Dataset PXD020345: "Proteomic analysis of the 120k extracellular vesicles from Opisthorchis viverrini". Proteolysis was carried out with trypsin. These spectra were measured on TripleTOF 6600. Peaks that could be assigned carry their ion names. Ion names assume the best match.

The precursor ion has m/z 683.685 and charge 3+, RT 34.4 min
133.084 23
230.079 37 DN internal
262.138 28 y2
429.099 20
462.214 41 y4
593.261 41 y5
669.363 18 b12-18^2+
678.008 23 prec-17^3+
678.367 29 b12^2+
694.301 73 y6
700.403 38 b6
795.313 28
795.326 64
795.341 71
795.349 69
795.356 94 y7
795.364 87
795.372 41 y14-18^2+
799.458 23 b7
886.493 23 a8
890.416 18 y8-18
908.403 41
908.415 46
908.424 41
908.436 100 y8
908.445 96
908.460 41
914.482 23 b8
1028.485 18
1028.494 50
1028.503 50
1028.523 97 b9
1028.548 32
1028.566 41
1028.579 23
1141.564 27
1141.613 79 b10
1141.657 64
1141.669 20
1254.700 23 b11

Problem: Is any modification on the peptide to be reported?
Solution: No reportable modification.

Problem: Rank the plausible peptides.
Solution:
1. KLTVEEVDNLLTTMAEKD, confident